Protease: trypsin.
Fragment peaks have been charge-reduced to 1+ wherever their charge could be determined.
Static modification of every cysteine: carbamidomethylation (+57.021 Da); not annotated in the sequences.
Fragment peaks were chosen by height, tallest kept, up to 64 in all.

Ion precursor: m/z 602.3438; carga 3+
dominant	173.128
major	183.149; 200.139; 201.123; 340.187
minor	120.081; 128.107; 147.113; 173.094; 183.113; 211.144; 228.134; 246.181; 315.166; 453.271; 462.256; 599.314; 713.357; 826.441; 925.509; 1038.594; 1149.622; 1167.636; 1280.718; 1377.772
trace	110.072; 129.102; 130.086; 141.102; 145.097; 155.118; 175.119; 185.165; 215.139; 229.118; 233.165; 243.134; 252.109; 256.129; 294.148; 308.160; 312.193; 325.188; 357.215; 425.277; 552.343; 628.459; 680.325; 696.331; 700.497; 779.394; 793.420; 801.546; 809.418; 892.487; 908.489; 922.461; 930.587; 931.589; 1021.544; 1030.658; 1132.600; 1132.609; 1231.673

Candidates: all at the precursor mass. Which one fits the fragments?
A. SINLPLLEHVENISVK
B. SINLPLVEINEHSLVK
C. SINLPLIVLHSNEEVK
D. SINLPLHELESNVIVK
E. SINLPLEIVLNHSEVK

E; SINLPLEIVLNHSEVK.

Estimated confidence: 99%
Peak assignments: 110.072 is imm H, 129.102 is y1-H2O, 130.086 is y1-NH3, 147.113 is y1, 173.128 is a2, 183.113 is b2-H2O, 183.149 is internal LP-CO, 200.139 is internal IN-CO, 201.123 is b2, 211.144 is internal LP, 215.139 is internal LE-CO, 228.134 is internal IN, 229.118 is internal EV, 243.134 is internal LE, 246.181 is y2, 252.109 is internal NH, 315.166 is b3, 325.188 is internal NLP, 340.187 is internal PLE, 357.215 is y3-H2O, 453.271 is internal LPLE, 462.256 is y4, 599.314 is y5, 696.331 is y6-NH3, 713.357 is y6, 809.418 is y7-NH3, 826.441 is y7, 908.489 is y8-NH3, 925.509 is y8, 1038.594 is y9, 1149.622 is y10-H2O, 1167.636 is y10, 1280.718 is y11, 1377.772 is y12